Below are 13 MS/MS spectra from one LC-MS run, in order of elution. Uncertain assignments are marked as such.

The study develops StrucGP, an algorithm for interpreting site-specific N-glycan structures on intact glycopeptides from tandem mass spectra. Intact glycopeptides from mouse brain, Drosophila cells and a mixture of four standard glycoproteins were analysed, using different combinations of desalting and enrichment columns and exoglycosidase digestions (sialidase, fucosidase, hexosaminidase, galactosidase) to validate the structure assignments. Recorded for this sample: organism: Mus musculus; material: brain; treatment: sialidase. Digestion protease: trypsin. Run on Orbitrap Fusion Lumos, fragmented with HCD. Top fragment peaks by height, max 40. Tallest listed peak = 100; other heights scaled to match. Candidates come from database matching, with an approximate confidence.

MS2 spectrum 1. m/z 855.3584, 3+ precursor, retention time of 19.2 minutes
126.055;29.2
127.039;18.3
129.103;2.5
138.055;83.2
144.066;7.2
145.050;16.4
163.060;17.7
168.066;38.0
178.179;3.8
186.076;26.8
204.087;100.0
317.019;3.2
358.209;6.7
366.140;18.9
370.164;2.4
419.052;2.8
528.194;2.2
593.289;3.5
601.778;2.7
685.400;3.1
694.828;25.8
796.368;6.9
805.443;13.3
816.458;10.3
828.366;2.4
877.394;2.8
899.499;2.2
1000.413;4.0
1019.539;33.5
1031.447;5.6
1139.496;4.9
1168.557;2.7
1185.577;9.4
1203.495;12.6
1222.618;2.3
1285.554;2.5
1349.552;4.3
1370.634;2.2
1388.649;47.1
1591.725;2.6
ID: unassigned

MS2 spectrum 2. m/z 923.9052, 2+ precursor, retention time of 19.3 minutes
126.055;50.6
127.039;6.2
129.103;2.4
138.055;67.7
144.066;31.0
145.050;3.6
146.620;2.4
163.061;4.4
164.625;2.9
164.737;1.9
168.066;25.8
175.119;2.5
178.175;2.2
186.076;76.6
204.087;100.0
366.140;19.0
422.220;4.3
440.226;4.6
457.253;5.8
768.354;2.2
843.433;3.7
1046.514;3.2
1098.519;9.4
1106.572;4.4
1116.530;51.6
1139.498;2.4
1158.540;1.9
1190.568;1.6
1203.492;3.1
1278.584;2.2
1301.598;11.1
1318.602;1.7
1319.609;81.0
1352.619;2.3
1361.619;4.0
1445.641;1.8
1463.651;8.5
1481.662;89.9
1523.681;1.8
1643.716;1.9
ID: not identified

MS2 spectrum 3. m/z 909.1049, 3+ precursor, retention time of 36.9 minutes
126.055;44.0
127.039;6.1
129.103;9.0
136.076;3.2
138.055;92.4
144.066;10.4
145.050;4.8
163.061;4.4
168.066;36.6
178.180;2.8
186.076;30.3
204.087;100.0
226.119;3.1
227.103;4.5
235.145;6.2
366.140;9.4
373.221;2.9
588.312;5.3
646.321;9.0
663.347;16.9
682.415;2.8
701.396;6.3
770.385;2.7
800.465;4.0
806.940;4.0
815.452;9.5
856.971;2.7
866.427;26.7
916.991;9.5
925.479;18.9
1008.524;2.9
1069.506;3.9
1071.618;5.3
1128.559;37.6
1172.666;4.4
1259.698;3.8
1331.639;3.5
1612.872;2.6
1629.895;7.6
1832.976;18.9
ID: GKAN(+1095.40)STGTLVITNPTR 90%
Formula: C110H189N25O54 | Error: +4.3 ppm | Explained intensity: 62% | Organism: Mus musculus
Assigned peaks: {"138.055": "HexNAc fragment oxonium", "144.066": "HexNAc fragment oxonium", "168.066": "HexNAc-2H2O oxonium", "186.076": "HexNAc-H2O oxonium", "204.087": "HexNAc oxonium", "366.140": "HexHexNAc oxonium", "373.221": "y3", "588.312": "y5", "701.396": "y6", "800.465": "y7", "815.452": "Y0(2+)", "916.991": "Y1(2+)", "1071.618": "y10", "1172.666": "y11", "1259.698": "y12", "1629.895": "Y0", "1832.976": "Y1"}

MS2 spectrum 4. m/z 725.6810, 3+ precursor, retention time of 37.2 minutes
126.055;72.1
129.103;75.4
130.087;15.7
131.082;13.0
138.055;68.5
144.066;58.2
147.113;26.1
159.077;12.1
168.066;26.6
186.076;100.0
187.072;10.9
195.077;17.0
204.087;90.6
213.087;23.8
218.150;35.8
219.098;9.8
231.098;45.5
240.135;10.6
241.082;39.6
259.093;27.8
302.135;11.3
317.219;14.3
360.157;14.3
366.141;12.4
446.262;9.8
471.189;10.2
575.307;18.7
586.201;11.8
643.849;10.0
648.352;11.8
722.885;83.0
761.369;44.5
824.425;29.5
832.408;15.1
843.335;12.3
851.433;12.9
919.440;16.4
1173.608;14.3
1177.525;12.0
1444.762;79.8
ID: no reliable match

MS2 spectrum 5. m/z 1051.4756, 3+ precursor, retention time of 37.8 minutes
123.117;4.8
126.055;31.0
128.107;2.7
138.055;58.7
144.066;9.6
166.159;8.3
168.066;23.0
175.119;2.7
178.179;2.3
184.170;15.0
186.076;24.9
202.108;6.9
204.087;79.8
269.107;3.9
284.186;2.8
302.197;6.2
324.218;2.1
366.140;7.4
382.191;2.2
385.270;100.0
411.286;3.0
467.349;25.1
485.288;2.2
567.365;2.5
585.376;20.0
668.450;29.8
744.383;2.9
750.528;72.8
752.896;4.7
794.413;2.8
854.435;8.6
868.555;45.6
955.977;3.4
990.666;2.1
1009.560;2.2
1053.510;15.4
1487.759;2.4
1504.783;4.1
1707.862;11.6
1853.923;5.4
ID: MHIN(+1647.61)GSNVQVLHR 90%
Formula: C127H210N28O62S | Error: +6.0 ppm | Explained intensity: 38%
Assigned peaks: {"138.055": "HexNAc fragment oxonium", "144.066": "HexNAc fragment oxonium", "168.066": "HexNAc-2H2O oxonium", "175.119": "y1", "186.076": "HexNAc-H2O oxonium", "204.087": "HexNAc oxonium", "269.107": "b2", "366.140": "HexHexNAc oxonium", "382.191": "b3", "752.896": "Y0(2+)", "854.435": "Y1(2+)", "955.977": "Y2(2+)", "1009.560": "y9", "1504.783": "Y0", "1707.862": "Y1", "1853.923": "Y1+Fuc"}

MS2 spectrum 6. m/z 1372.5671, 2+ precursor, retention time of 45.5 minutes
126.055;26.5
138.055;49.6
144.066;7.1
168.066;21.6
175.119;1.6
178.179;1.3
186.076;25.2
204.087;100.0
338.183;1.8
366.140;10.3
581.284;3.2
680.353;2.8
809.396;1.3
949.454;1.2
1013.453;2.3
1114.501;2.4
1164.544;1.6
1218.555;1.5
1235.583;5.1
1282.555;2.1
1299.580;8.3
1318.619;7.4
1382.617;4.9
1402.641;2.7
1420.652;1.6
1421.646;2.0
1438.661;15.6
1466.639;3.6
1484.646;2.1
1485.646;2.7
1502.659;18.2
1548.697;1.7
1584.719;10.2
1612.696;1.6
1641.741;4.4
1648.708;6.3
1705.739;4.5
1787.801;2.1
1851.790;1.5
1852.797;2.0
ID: N(+1444.53)ATGM(+15.99)EVGWYR 90%
Formula: C112H174N20O57S | Error: +5.2 ppm | Explained intensity: 73%
Assigned peaks: {"138.055": "HexNAc fragment oxonium", "144.066": "HexNAc fragment oxonium", "168.066": "HexNAc-2H2O oxonium", "175.119": "y1", "186.076": "HexNAc-H2O oxonium", "204.087": "HexNAc oxonium", "338.183": "y2", "366.140": "HexHexNAc oxonium", "581.284": "y4", "680.353": "y5", "809.396": "y6", "949.454": "y8-CH4SO", "1013.453": "y8", "1114.501": "y9", "1299.580": "Y0", "1502.659": "Y1", "1648.708": "Y1+Fuc", "1705.739": "Y2", "1851.790": "Y2+Fuc", "1852.797": "Y2+Fuc M+1"}

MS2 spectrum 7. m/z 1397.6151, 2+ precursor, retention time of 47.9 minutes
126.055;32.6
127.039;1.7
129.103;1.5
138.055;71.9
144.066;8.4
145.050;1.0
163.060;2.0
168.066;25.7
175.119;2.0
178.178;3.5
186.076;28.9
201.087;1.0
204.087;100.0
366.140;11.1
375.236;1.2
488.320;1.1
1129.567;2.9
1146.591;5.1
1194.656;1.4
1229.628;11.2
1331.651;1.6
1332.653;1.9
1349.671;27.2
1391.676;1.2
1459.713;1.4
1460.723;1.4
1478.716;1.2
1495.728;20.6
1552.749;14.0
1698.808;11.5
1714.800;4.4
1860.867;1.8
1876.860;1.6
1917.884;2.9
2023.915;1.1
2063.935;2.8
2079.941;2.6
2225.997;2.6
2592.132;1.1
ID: WEN(+1647.61)QTLSLR 90%
Formula: C114H184N20O60 | Error: +7.0 ppm | Explained intensity: 80%
Assigned peaks: {"138.055": "HexNAc fragment oxonium", "144.066": "HexNAc fragment oxonium", "168.066": "HexNAc-2H2O oxonium", "175.119": "y1", "186.076": "HexNAc-H2O oxonium", "204.087": "HexNAc oxonium", "366.140": "HexHexNAc oxonium", "375.236": "y3", "488.320": "y4", "1146.591": "Y0", "1349.671": "Y1", "1495.728": "Y1+Fuc", "1552.749": "Y2", "1698.808": "Y2+Fuc", "1714.800": "Y3", "1876.860": "Y4"}

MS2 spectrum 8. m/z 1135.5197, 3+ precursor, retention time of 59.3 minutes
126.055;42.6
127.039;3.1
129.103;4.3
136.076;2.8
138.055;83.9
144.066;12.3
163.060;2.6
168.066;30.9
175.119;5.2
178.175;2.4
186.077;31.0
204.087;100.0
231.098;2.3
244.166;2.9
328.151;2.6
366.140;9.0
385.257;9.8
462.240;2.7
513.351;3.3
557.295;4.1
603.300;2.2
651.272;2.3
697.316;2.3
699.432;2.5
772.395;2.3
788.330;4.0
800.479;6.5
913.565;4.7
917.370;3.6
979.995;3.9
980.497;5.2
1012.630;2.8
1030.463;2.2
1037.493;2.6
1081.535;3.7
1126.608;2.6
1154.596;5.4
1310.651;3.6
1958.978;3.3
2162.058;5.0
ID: GEGNETNNMVITWKPLR plus an N-glycan near 1445 Da; its composition is open, taking the precursor as the M+1 isotope peak 90%
Assigned peaks: {"138.055": "HexNAc fragment oxonium", "144.066": "HexNAc fragment oxonium", "168.066": "HexNAc-2H2O oxonium", "175.119": "y1", "186.077": "HexNAc-H2O oxonium", "204.087": "HexNAc oxonium", "231.098": "int. ET", "366.140": "HexHexNAc oxonium", "385.257": "y3", "513.351": "y4", "699.432": "y5", "800.479": "y6", "913.565": "y7", "979.995": "Y0(2+)", "980.497": "Y0(2+) M+1", "1012.630": "y8", "1081.535": "Y1(2+)", "1958.978": "Y0", "2162.058": "Y1"}

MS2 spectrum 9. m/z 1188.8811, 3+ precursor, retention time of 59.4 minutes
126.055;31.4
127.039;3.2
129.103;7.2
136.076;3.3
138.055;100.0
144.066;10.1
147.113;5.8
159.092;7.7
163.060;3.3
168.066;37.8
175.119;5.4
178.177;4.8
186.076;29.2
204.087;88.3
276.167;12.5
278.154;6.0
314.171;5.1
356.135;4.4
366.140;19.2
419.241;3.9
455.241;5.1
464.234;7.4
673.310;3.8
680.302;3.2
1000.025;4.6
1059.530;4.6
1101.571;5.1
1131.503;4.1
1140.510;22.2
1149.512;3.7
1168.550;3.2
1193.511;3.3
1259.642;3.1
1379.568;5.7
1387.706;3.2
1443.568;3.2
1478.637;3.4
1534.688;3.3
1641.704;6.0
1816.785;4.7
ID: VGVNKNQTVTATFGYPFR with an N-glycan of about 1566 Da, composition not settled 90%
Assigned peaks: {"129.103": "a2", "136.076": "immonium Y", "138.055": "HexNAc fragment oxonium", "144.066": "HexNAc fragment oxonium", "168.066": "HexNAc-2H2O oxonium", "175.119": "y1", "186.076": "HexNAc-H2O oxonium", "204.087": "HexNAc oxonium", "366.140": "HexHexNAc oxonium", "419.241": "y3", "1000.025": "Y0(2+)", "1059.530": "y9", "1101.571": "Y1(2+)", "1259.642": "y11", "1387.706": "y12"}

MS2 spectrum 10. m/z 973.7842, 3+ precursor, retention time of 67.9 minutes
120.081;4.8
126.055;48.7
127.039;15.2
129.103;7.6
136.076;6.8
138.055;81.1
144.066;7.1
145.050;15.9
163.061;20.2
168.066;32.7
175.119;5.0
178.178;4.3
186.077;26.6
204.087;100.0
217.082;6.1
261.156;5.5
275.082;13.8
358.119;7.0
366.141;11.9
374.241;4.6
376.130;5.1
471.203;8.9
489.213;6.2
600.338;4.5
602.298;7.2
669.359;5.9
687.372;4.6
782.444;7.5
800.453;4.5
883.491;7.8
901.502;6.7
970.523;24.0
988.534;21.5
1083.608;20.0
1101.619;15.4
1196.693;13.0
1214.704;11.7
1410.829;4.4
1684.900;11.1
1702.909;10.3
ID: none found

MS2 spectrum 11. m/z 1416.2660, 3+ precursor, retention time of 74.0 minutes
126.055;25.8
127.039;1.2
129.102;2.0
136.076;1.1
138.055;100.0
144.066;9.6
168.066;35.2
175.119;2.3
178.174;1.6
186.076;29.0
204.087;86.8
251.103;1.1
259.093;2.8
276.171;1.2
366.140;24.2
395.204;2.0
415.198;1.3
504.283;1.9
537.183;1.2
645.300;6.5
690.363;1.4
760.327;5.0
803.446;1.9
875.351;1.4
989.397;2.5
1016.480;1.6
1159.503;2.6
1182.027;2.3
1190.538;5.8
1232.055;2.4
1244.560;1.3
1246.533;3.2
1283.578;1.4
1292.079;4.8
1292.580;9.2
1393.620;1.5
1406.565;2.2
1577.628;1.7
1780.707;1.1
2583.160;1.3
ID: FKLDWLGN(+1866.69)C(+57.02)SGLNDDSYGYR 90%
Formula: C177H268N34O84S | Error: +7.0 ppm | Explained intensity: 89% | Organism: Mus musculus
Assigned peaks: {"136.076": "immonium Y", "138.055": "HexNAc fragment oxonium", "144.066": "HexNAc fragment oxonium", "168.066": "HexNAc-2H2O oxonium", "175.119": "y1", "186.076": "HexNAc-H2O oxonium", "204.087": "HexNAc oxonium", "251.103": "int. SY", "276.171": "b2", "366.140": "HexHexNAc oxonium", "395.204": "y3", "415.198": "int. LDW", "504.283": "b4", "645.300": "y5", "690.363": "b5", "760.327": "y6", "803.446": "b6", "875.351": "y7", "989.397": "y8", "1159.503": "y10", "1190.538": "Y0(2+)", "1246.533": "y11", "1292.079": "Y1(2+)", "1292.580": "Y1(2+) M+1", "1393.620": "Y2(2+)", "1406.565": "y12", "1577.628": "y14", "2583.160": "Y1"}

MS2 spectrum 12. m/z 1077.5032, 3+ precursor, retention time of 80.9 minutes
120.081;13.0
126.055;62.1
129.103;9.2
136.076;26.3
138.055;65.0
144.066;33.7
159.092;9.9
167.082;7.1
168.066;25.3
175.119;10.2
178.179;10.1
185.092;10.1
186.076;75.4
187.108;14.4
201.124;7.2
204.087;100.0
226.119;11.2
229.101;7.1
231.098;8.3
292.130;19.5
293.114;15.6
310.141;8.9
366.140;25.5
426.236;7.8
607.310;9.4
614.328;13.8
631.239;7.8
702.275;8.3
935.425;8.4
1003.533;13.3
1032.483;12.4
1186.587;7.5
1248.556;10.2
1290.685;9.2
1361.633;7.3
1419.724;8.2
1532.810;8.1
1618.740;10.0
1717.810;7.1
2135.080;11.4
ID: not identified

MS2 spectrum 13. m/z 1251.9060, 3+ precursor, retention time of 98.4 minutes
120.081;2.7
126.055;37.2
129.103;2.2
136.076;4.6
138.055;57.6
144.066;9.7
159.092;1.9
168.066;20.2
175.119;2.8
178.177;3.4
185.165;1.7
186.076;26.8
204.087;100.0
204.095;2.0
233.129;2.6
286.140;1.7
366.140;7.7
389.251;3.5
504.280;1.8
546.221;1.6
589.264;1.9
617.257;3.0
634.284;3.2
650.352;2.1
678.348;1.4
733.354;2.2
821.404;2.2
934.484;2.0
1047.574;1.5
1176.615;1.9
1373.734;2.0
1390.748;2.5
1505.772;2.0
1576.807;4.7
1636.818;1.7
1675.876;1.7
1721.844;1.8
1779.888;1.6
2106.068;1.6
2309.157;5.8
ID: VGEYNAVADTLEIIN(+1647.61)DTIR 90%
Formula: C155H253N29O77 | Error: +5.0 ppm | Explained intensity: 76%
Assigned peaks: {"129.103": "a2", "136.076": "immonium Y", "138.055": "HexNAc fragment oxonium", "144.066": "HexNAc fragment oxonium", "168.066": "HexNAc-2H2O oxonium", "175.119": "y1", "186.076": "HexNAc-H2O oxonium", "204.087": "HexNAc oxonium", "286.140": "b3", "366.140": "HexHexNAc oxonium", "389.251": "y3", "504.280": "y4", "546.221": "b5-NH3", "617.257": "b6-NH3", "634.284": "b6", "733.354": "b7", "1373.734": "y12", "2106.068": "Y0", "2309.157": "Y1"}